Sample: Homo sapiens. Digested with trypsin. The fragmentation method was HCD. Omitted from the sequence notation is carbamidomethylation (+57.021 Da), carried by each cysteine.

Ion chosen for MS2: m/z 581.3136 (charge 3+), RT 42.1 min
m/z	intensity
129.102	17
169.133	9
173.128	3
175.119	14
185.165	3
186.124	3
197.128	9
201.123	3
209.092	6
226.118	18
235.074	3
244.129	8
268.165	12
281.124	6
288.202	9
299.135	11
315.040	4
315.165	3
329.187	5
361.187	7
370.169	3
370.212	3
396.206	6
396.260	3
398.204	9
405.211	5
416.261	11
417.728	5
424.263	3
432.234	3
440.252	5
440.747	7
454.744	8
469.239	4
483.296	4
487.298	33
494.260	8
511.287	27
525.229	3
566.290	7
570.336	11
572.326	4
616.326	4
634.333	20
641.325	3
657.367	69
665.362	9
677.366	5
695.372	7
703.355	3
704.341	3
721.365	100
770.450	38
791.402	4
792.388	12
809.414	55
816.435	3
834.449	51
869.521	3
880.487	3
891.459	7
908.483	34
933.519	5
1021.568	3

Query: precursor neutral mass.
Applying (m/z − 1.00728) × 3 yields 1740.919 Da.

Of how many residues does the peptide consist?
Number of residues: 16.

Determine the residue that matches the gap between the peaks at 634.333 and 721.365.
Observed 87.032, residue mass 87.032, matched to serine (S).

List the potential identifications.
1. DKPVAPSNVLSM[+15.9949]AQLR, probability 98%

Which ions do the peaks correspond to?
[(175.119, "y1"), (288.202, "y2"), (416.261, "y3"), (487.298, "y4"), (634.333, "y5"), (721.365, "y6"), (361.187, "y6^2+"), (834.449, "y7"), (417.728, "y7^2+"), (933.519, "y8"), (616.326, "y11^2+"), (244.129, "b2"), (440.252, "b4"), (511.287, "b5"), (695.372, "b7"), (809.414, "b8"), (405.211, "b8^2+"), (908.483, "b9"), (454.744, "b9^2+"), (1021.568, "b10"), (570.336, "y5-CH4SO"), (657.367, "y6-CH4SO"), (703.355, "y6-H2O"), (704.341, "y6-NH3"), (329.187, "y6-CH4SO^2+"), (770.450, "y7-CH4SO"), (816.435, "y7-H2O"), (869.521, "y8-CH4SO"), (226.118, "b2-H2O"), (494.260, "b5-NH3"), (677.366, "b7-H2O"), (791.402, "b8-H2O"), (792.388, "b8-NH3"), (396.206, "b8-H2O^2+"), (891.459, "b9-NH3"), (880.487, "a9"), (169.133, "internal PV-CO"), (173.128, "internal LS-CO"), (197.128, "internal PV"), (201.123, "internal LS"), (235.074, "internal SM[+15.9949]"), (268.165, "internal PVA"), (281.124, "internal PSN-H2O"), (299.135, "internal PSN"), (370.169, "internal APSN"), (396.260, "internal KPVA"), (398.204, "internal PSNV"), (566.290, "internal PVAPSN")]

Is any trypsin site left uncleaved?
Count: 0.

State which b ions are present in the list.
b2, b4, b5, b7, b8, b9 and b10.

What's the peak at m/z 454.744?
m/z 454.744 corresponds to b9^2+, i.e. the first 9 residues (DKPVAPSNV), charge 2+.